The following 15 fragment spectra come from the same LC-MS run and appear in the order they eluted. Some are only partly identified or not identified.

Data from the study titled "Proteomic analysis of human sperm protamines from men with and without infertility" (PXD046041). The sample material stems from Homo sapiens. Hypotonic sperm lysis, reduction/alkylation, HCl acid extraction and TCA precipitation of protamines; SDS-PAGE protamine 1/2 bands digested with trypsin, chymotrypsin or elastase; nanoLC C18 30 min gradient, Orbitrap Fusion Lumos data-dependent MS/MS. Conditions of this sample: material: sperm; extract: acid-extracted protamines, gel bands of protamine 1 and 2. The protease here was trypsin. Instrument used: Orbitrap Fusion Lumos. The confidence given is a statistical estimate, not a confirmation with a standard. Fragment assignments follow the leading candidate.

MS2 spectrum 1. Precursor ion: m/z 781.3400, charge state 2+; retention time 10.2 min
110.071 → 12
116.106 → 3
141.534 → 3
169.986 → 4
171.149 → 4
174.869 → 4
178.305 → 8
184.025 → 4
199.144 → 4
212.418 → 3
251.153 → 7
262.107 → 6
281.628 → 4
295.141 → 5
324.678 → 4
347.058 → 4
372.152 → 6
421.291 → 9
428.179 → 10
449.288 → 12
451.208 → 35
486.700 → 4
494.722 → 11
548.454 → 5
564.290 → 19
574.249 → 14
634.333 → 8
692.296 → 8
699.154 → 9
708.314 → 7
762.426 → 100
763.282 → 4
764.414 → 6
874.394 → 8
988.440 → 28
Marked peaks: Imm-H = 110.07; y2+ = 262.11; y3-H2O+ = 372.15; internal PSQD = 428.18; b5+ = 451.21; b10++ = 494.72; y5+ = 574.25; b14++ = 708.31; b9+ = 874.39; b10+ = 988.44
Candidate peptides:
* GGQAHHGTQNPSQDQ (85%)
Protein match: Semenogelin-2 (SEMG2, Q02383)

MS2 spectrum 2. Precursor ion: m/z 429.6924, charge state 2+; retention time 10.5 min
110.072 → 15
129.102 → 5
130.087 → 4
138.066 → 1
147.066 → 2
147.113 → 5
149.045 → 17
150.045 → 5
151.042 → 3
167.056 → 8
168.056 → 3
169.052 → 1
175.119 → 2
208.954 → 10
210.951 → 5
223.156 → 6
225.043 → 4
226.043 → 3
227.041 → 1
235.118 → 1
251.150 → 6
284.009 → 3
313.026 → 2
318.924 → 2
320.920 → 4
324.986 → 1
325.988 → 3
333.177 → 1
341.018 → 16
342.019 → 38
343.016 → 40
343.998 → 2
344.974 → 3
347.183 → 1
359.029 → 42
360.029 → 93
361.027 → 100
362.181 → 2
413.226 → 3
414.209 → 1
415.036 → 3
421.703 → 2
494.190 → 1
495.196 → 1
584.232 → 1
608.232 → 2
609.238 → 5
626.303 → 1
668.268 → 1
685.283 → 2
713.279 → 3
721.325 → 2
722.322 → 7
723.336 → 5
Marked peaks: Imm-H = 110.07; y1-H2O+ = 129.10; y1-NH3+ = 130.09; y1+ = 147.11; a2+ = 223.16; b2+ = 251.15; y3+ = 333.18; y5+ = 608.23; y6+ = 721.33
Candidate peptides:
* HLN(deam)C(cam)GEK (40%)

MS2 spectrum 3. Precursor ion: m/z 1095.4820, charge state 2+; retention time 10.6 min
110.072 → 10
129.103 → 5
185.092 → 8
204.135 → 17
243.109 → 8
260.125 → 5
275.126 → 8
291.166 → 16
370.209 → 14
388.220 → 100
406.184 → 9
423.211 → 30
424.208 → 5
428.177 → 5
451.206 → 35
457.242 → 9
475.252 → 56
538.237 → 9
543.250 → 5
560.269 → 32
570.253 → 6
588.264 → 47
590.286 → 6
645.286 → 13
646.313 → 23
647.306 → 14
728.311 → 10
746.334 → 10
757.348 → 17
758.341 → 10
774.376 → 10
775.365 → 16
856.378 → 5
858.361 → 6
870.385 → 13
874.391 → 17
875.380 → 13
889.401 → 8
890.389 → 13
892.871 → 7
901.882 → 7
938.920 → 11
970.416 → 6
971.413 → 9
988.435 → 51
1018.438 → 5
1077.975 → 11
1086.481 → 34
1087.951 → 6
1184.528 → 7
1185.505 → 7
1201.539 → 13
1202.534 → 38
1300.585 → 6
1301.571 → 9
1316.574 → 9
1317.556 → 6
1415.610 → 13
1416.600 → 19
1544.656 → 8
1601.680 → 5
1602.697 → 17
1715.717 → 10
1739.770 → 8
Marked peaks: Imm-H = 110.07; y1-H2O+ = 129.10; internal PS = 185.09; y2+ = 204.14; b3+ = 243.11; internal HH = 275.13; y3+ = 291.17; y4-H2O+ = 370.21; y4+ = 388.22; a5+ = 423.21; internal PSQD = 428.18; b5+ = 451.21; y5-H2O+ = 457.24; y5+ = 475.25; b11++ = 543.25; a6+ = 560.27; b6-H2O+ = 570.25; b6+ = 588.26; y6+ = 590.29; b7+ = 645.29; y7+ = 647.31; b8+ = 746.33; y8-H2O+ = 757.35; y8-NH3+ = 758.34; y8+ = 775.37; b9-H2O+ = 856.38; b17++ = 858.36; y17++ = 870.39; b9+ = 874.39; y9+ = 890.39; b18-H2O++ = 892.87; b18++ = 901.88; y18++ = 938.92; b10-H2O+ = 970.42; b10-NH3+ = 971.41; b10+ = 988.44; y10+ = 1018.44; precursor-H2O++ = 1086.48; y12-H2O+ = 1184.53; y12-NH3+ = 1185.51; y12+ = 1202.53; b13+ = 1300.59; y13+ = 1316.57; b14+ = 1415.61; y16+ = 1602.70; b17+ = 1715.72; y17+ = 1739.77
Candidate peptides:
* GGQAHHGTQNPSQDQGN(deam)SPSGK (65%)
* GGQAHHGTQNPSQDQ(deam)GNSPSGK (20%)
* GGQAHHGTQNPSQ(deam)DQGNSPSGK (10%)
These differ only in where the modification sits.
Protein match: Semenogelin-2 (SEMG2, Q02383)

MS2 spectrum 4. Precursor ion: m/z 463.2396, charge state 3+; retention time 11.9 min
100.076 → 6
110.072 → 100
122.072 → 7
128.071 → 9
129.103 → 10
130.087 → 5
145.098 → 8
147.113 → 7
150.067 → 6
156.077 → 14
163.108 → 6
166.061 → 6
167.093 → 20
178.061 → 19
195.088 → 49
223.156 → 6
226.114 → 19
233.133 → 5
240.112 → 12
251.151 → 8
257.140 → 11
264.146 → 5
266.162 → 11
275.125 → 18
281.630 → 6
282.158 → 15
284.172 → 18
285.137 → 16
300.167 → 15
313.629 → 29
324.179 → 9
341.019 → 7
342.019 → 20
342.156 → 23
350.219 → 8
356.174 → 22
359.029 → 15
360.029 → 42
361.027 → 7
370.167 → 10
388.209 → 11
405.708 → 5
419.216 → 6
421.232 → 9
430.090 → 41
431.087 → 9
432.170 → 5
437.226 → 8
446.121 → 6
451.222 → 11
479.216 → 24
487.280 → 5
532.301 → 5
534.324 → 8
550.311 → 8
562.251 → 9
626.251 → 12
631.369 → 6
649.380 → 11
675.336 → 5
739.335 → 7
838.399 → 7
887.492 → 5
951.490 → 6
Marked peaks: Imm-H = 110.07; y1-H2O+ = 129.10; y1-NH3+ = 130.09; y1+ = 147.11; a2+ = 167.09; b2+ = 195.09; b4++ = 240.11; internal HF-CO = 257.14; y2-H2O+ = 266.16; y2+ = 284.17; internal HF = 285.14; b5++ = 313.63; b3+ = 342.16; b6++ = 370.17; y3-H2O+ = 419.22; internal FHM(ox) = 432.17; y3+ = 437.23; a4+ = 451.22; b4+ = 479.22; y4-H2O+ = 532.30; y4+ = 550.31; b5-CH4SO+ = 562.25; b5+ = 626.25; y5+ = 649.38; b6-CH4SO+ = 675.34; b6+ = 739.34; b7+ = 838.40; b8-CH4SO+ = 887.49; b8+ = 951.49
Candidate peptides:
* GHFHM(ox)IVIH(ox)HK (40%)
* GHFHM(ox)IVIHH(ox)K (35%)
These differ only in where the modification sits.

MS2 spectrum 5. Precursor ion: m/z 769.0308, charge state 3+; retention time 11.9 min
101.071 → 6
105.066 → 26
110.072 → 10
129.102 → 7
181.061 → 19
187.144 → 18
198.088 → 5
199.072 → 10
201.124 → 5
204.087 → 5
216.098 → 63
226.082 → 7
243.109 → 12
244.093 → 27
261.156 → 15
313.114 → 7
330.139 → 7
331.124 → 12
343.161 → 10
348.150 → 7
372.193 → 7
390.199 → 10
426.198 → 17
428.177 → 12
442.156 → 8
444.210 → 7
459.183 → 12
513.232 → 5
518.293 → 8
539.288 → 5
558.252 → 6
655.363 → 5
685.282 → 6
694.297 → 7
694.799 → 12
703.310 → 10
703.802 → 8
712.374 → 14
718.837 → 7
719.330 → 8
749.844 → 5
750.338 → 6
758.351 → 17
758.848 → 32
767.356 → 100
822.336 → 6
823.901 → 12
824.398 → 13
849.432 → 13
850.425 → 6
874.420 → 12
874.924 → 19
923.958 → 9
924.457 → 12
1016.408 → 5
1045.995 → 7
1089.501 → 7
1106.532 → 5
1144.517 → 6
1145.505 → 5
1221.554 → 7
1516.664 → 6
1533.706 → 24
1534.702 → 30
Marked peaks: Imm-Q = 101.07; Imm-H = 110.07; y1-H2O+ = 129.10; b2-H2O+ = 198.09; b2-NH3+ = 199.07; internal VT = 201.12; b2+ = 216.10; internal QN(deam) = 244.09; y2+ = 261.16; b3-H2O+ = 313.11; b3+ = 331.12; internal N(deam)QV = 343.16; y3-H2O+ = 372.19; y3+ = 390.20; internal PSQD = 428.18; b4-NH3+ = 442.16; internal N(deam)QVT = 444.21; b4+ = 459.18; y4+ = 518.29; b5+ = 558.25; internal PSQDQE = 685.28; y6+ = 712.37; y12++ = 718.84; y13-H2O++ = 758.35; y13-NH3++ = 758.85; y13++ = 767.36; y14++ = 823.90; y14++ iso1 = 824.40; y7+ = 849.43; y15++ = 874.42; y15++ iso1 = 874.92; y16++ = 923.96; y16++ iso1 = 924.46; y9-NH3+ = 1089.50; y9+ = 1106.53; y10+ = 1221.55; y13-NH3+ = 1516.66; y13+ = 1533.71; y13+ iso1 = 1534.70
Candidate peptides:
* SQN(deam)QVTIPSQDQEHGHKENK (60%)
* SQNQ(deam)VTIPSQDQEHGHKENK (35%)
These differ only in where the modification sits.
Protein match: Semenogelin-2 (SEMG2, Q02383)

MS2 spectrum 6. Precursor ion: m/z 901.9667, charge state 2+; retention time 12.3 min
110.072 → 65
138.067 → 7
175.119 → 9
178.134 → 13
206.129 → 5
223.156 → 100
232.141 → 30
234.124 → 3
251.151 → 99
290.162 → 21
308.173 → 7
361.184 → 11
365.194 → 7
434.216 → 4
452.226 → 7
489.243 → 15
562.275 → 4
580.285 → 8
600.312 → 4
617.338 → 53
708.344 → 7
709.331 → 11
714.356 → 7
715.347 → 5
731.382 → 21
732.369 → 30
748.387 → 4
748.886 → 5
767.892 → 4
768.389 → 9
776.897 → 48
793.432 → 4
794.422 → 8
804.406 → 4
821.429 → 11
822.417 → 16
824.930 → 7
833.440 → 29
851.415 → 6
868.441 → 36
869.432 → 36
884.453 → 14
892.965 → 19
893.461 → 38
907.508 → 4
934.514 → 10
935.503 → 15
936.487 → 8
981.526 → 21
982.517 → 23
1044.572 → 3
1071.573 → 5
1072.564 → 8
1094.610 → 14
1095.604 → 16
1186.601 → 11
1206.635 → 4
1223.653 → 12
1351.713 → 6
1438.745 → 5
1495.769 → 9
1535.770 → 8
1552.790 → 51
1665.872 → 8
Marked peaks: Imm-H = 110.07; y1+ = 175.12; a2+ = 223.16; y2+ = 232.14; b2+ = 251.15; b3-H2O+ = 290.16; b3+ = 308.17; y3+ = 361.18; b4+ = 365.19; b5-H2O+ = 434.22; b5+ = 452.23; y4+ = 489.24; b6-H2O+ = 562.28; b6+ = 580.29; y5-NH3+ = 600.31; y5+ = 617.34; b7+ = 709.33; y6-NH3+ = 714.36; y6+ = 731.38; y13++ = 748.39; y13++ iso1 = 748.89; y14-H2O++ = 767.89; y14-NH3++ = 768.39; y14++ = 776.90; a8+ = 794.42; b8-H2O+ = 804.41; b8+ = 822.42; y15-NH3++ = 824.93; y15++ = 833.44; y7-NH3+ = 851.42; y7+ = 868.44; precursor-H2O++ = 892.97; precursor-NH3++ = 893.46; a9+ = 907.51; b9+ = 935.50; y8+ = 981.53; b10+ = 1072.56; y9+ = 1094.61; y9+ iso1 = 1095.60; b11+ = 1186.60; y10-NH3+ = 1206.64; y10+ = 1223.65; y11+ = 1351.71; y12+ = 1438.75; y13+ = 1495.77; y14-NH3+ = 1535.77; y14+ = 1552.79; y15+ = 1665.87
Candidate peptides:
* HLGGSQQ(deam)LLHNKQEGR (55%)
* HLGGSQQLLHN(deam)KQEGR (45%)
These differ only in where the modification sits.
Protein match: Semenogelin-1 (SEMG1, P04279)

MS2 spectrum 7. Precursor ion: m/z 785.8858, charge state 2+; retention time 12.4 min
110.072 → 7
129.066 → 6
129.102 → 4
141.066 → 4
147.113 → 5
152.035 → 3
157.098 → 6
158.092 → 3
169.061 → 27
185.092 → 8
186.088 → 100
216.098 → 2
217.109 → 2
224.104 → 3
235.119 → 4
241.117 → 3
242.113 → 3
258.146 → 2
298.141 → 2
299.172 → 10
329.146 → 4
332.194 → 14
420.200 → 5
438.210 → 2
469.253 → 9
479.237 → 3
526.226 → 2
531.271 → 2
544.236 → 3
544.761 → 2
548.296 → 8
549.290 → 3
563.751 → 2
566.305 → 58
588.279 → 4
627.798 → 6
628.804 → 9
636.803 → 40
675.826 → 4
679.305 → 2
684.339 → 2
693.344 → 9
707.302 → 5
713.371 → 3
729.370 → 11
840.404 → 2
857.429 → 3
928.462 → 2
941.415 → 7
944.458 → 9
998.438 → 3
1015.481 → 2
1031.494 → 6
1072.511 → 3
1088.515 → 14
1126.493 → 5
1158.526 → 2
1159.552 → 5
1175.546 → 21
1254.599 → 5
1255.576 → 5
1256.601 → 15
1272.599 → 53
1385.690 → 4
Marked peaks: none made
Candidate peptides: no confident match

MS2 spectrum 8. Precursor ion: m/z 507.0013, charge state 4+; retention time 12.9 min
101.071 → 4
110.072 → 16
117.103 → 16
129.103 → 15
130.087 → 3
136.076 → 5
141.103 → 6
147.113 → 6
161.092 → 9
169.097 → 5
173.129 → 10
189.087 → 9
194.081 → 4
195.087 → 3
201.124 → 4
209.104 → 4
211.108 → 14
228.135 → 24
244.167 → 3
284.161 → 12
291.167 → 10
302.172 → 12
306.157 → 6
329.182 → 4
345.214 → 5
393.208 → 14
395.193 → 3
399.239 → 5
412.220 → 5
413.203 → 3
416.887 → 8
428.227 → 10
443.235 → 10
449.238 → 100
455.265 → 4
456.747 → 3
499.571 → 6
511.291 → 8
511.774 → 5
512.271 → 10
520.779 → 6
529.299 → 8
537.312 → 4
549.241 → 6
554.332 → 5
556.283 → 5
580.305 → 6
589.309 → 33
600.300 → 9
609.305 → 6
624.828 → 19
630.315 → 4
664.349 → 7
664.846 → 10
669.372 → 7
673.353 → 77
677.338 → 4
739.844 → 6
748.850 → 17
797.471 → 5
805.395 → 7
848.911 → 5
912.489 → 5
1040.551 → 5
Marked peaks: Imm-Q = 101.07; Imm-H = 110.07; y1-H2O+ = 129.10; y1-NH3+ = 130.09; internal PA-CO = 141.10; y1+ = 147.11; internal TS-CO = 161.09; internal PA = 169.10; internal SL-CO = 173.13; internal TS = 189.09; internal HG = 195.09; internal SL = 201.12; internal AH = 209.10; b2-NH3+ = 211.11; b2+ = 228.14; internal TSL-H2O = 284.16; y3+ = 291.17; internal TSL = 302.17; internal PAH = 306.16; b3+ = 329.18; y10+++ = 393.21; y7++ = 399.24; y11+++ = 416.89; y4+ = 428.23; y12+++ = 449.24; y8++ = 456.75; y13+++ = 499.57; b5-H2O+ = 511.29; y9-H2O++ = 511.77; b5-NH3+ = 512.27; y9++ = 520.78; b5+ = 529.30; internal PAHQD = 549.24; y5+ = 556.28; y10-H2O++ = 580.31; y10++ = 589.31; y11++ = 624.83; y12-H2O++ = 664.35; y12-NH3++ = 664.85; y6+ = 669.37; y12++ = 673.35; internal PAHQDK = 677.34; y13-H2O++ = 739.84; y13++ = 748.85; y7+ = 797.47; y14++ = 805.40; y15++ = 848.91; y8+ = 912.49; y9+ = 1040.55
Candidate peptides:
* VQTSLC(triox)PAHQDKLQHGSK (90%)
Protein match: Semenogelin-1 (SEMG1, P04279)

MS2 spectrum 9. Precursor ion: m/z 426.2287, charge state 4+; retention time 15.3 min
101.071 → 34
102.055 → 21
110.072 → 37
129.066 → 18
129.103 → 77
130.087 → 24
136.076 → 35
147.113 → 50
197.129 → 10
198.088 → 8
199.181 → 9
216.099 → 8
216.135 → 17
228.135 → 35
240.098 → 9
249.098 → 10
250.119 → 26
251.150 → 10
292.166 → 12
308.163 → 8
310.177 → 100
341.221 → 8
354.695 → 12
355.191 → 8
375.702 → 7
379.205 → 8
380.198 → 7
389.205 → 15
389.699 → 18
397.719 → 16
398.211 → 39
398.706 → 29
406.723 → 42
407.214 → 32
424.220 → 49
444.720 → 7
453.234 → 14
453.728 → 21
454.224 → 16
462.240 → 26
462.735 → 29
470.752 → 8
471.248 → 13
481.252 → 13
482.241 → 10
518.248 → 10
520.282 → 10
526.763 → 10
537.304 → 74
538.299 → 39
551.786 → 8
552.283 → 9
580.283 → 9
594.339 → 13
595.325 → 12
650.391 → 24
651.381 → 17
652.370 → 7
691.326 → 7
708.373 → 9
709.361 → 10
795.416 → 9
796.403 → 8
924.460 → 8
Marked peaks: Imm-Q = 101.07; Imm-H = 110.07; y1-H2O+ = 129.10; y1-NH3+ = 130.09; Imm-Y = 136.08; y1+ = 147.11; b2+ = 216.14; internal LN = 228.14; internal HL = 251.15; y2-H2O+ = 292.17; y2+ = 310.18; internal LLN = 341.22; b7++ = 354.70; b11+++ = 389.21; b8-NH3++ = 389.70; b8++ = 398.21; y3+ = 424.22; b9-H2O++ = 453.73; b9-NH3++ = 454.22; b9++ = 462.74; b4+ = 481.25; b10-NH3++ = 518.25; y4-NH3+ = 520.28; b10++ = 526.76; y4+ = 537.30; b5+ = 594.34; y5+ = 650.39; b7+ = 708.37; b8+ = 795.42; b9+ = 924.46
Candidate peptides:
* SKQHLGGSQ(deam)QLLNYK (55%)
* SKQHLGGSQQ(deam)LLNYK (40%)
These differ only in where the modification sits.
Protein match: Semenogelin-2 (SEMG2, Q02383)

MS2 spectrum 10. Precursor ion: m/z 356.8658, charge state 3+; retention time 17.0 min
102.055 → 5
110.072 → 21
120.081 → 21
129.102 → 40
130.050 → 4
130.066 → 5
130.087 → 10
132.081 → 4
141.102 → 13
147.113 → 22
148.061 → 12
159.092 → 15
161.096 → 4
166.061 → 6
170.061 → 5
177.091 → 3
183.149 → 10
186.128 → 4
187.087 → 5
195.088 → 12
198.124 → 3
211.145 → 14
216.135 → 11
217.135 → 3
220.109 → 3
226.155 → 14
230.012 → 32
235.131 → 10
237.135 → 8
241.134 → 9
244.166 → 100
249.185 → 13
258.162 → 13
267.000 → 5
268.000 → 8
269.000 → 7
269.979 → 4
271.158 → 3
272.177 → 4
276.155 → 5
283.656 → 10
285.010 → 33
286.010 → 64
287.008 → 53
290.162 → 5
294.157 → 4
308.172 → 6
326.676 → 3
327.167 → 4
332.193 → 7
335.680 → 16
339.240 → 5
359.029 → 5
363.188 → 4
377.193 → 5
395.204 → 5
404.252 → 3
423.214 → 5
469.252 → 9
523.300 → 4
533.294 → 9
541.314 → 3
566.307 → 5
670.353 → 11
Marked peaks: Imm-E = 102.06; Imm-H = 110.07; y1-H2O+ = 130.05; y2-NH3++ = 130.07; y1+ = 148.06; Imm-W = 159.09; a2+ = 272.18; y2+ = 276.16; y6-H2O++ = 326.68; y6-NH3++ = 327.17; y6++ = 335.68; y3+ = 363.19; y8-H2O++ = 469.25; y5+ = 533.29; y6+ = 670.35
Candidate peptides:
* LWVHGLSKE (80%)

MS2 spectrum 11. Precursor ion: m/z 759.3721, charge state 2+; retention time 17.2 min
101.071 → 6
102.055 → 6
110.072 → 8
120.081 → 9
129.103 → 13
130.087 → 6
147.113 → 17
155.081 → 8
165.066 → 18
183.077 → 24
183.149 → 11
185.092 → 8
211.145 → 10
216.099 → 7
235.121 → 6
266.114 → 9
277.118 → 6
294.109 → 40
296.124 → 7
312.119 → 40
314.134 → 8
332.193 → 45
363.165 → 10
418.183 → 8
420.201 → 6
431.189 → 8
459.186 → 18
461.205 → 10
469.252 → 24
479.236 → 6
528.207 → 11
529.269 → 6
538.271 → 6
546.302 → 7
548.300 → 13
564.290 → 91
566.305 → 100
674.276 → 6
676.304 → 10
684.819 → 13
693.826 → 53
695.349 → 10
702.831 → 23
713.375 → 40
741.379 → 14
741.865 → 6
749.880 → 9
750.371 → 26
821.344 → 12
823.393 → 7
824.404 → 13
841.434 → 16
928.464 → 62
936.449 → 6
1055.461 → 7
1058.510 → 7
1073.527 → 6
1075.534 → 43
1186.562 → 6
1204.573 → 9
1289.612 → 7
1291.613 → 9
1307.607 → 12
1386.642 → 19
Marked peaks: Imm-Q = 101.07; Imm-E = 102.06; Imm-H = 110.07; Imm-F = 120.08; y1-H2O+ = 129.10; y1-NH3+ = 130.09; y1+ = 147.11; internal SQ = 216.10; internal PH = 235.12; internal EF = 277.12; y3+ = 332.19; internal FSQ = 363.17; internal PHGQ = 420.20; y4+ = 469.25; y9-H2O++ = 529.27; y9++ = 538.27; y5+ = 566.31; y12-H2O++ = 693.83; y12++ = 702.83; y6+ = 713.38; precursor-H2O++ = 750.37; y7-NH3+ = 824.40; y7+ = 841.43; y8+ = 928.46; y9-NH3+ = 1058.51; y9+ = 1075.53; b10+ = 1186.56; y10+ = 1204.57; y11+ = 1291.61; y12-H2O+ = 1386.64
Candidate peptides:
* LP(ox)SEFSQFPHGQK (30%)

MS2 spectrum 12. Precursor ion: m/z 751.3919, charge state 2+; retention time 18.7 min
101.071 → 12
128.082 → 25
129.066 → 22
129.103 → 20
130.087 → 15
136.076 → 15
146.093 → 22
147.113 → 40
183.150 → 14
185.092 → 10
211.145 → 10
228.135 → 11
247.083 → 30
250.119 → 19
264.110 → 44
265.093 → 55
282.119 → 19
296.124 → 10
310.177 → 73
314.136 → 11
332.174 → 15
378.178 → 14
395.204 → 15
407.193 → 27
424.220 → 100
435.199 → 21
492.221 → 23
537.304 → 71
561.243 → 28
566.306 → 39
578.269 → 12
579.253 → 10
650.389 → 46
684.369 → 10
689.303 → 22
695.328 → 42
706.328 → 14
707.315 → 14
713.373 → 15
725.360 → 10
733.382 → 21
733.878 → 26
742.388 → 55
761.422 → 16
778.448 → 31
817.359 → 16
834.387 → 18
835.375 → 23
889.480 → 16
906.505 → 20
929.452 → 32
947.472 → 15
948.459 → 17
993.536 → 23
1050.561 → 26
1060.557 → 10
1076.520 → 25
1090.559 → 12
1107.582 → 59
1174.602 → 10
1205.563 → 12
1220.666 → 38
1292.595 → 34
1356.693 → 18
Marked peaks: a1+ = 101.07; y1-H2O+ = 129.10; y1-NH3+ = 130.09; Imm-Y = 136.08; y1+ = 147.11; internal LN = 228.14; b2-H2O+ = 264.11; b2-NH3+ = 265.09; b2+ = 282.12; y2+ = 310.18; b3-NH3+ = 378.18; b3+ = 395.20; y3-NH3+ = 407.19; y3+ = 424.22; b4-NH3+ = 435.20; b5-NH3+ = 492.22; y4+ = 537.30; b6-H2O+ = 578.27; b6-NH3+ = 579.25; y5+ = 650.39; b7-H2O+ = 706.33; b7-NH3+ = 707.32; precursor-H2O++ = 742.39; y6-NH3+ = 761.42; y6+ = 778.45; b8-H2O+ = 834.39; b8-NH3+ = 835.38; y7-NH3+ = 889.48; y7+ = 906.51; b9-H2O+ = 947.47; b9-NH3+ = 948.46; y8+ = 993.54; y9+ = 1050.56; b10-H2O+ = 1060.56; y10-NH3+ = 1090.56; y10+ = 1107.58; b11-H2O+ = 1174.60; y11+ = 1220.67; y12-NH3+ = 1356.69
Candidate peptides:
* QH(ox)LGGSQQLLNYK (75%)

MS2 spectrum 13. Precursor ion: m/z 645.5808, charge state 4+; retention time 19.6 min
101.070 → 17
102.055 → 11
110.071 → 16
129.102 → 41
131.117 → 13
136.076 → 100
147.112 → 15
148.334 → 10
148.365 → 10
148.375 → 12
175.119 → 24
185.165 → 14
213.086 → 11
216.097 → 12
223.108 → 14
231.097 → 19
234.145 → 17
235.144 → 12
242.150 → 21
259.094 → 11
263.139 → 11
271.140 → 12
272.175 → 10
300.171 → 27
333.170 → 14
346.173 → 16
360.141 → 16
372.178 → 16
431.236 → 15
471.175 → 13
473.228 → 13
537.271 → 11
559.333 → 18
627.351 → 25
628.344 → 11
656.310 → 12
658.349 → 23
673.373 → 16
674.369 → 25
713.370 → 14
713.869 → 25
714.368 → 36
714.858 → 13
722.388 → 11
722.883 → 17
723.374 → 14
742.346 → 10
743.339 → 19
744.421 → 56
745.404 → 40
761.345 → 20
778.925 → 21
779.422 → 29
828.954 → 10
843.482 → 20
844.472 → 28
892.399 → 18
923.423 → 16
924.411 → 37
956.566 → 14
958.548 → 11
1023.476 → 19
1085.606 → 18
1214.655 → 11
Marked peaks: Imm-Q = 101.07; Imm-E = 102.06; Imm-Y = 136.08; y1+ = 175.12; internal TE-H2O = 213.09; internal SQ = 216.10; internal TE = 231.10; internal YV-CO = 235.14; internal LQ = 242.15; internal EE = 259.09; internal YV = 263.14; internal TEE = 360.14; internal EEL = 372.18; y3+ = 431.24; internal TEEL = 473.23; y4+ = 559.33; b7-H2O+ = 656.31; y11++ = 658.35; y5+ = 673.37; y12-H2O++ = 713.37; y12-NH3++ = 713.87; y12-NH3++ iso1 = 714.37; y12++ = 722.39; y12++ iso1 = 722.88; b8-H2O+ = 743.34; y6+ = 744.42; b8+ = 761.35; y13++ = 778.93; y13++ iso1 = 779.42; y7+ = 843.48; b9+ = 924.41; y8+ = 956.57; b10+ = 1023.48; y9+ = 1085.61; y10+ = 1214.66
Candidate peptides:
* KQ(deam)GGSQSSYVLQTEELVANKQQR (50%)
* KQGGSQ(deam)SSYVLQTEELVANKQQR (45%)
These differ only in where the modification sits.
Protein match: Semenogelin-1 (SEMG1, P04279)

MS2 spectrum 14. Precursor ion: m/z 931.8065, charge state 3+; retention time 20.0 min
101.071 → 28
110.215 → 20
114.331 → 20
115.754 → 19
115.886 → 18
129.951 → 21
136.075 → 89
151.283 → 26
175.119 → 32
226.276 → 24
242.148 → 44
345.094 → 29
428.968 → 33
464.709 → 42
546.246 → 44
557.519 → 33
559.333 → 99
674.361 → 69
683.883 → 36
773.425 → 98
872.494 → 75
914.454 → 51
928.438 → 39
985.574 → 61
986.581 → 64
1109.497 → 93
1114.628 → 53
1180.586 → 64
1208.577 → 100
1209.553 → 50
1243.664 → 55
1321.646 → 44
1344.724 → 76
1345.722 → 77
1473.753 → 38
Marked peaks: Imm-Q = 101.07; Imm-Y = 136.08; y1+ = 175.12; internal LQ = 242.15; b10-H2O++ = 464.71; b11-H2O++ = 546.25; y4+ = 559.33; y5+ = 674.36; y6+ = 773.43; y7+ = 872.49; b10-H2O+ = 928.44; y8+ = 985.57; y8+ iso1 = 986.58; b11+ = 1109.50; y9+ = 1114.63; b12+ = 1208.58; y10+ = 1243.66; b13+ = 1321.65; y11+ = 1344.72; y11+ iso1 = 1345.72
Candidate peptides:
* GRTQGGSQSSYVLQTEELVVN(deam)KQQR (85%)
* GRTQGGSQSSYVLQTEELVVNKQQ(deam)R (5%)
These differ only in where the modification sits.
Protein match: Semenogelin-2 (SEMG2, Q02383)

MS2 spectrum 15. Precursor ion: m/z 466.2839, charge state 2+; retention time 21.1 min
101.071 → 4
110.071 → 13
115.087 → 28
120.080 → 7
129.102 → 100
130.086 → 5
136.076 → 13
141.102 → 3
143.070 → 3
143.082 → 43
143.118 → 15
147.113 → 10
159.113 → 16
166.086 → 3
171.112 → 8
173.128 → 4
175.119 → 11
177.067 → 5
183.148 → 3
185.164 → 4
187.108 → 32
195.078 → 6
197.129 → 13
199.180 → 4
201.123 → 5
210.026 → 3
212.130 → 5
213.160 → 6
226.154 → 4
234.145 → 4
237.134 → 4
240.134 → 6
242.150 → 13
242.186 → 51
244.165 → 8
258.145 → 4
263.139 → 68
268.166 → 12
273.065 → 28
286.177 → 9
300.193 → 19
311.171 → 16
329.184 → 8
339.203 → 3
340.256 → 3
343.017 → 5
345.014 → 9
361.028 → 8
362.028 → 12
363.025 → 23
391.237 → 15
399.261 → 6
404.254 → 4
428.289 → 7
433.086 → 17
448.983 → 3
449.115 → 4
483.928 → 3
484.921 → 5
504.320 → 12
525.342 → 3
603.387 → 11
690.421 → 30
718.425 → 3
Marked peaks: a2+ = 115.09; Imm-F = 120.08; b2+ = 143.08; y1+ = 166.09; internal AVS-H2O = 240.13; b3+ = 242.15; internal AVS = 258.15; y2+ = 263.14; internal VSV-H2O = 268.17; internal VSV = 286.18; internal SVL = 300.19; b4-H2O+ = 311.17; b4+ = 329.18; y3+ = 391.24; internal VSVL = 399.26; internal SVLK = 428.29; y4+ = 504.32; y5+ = 603.39; y6+ = 690.42
Candidate peptides:
* AAVSVLKPF (99%)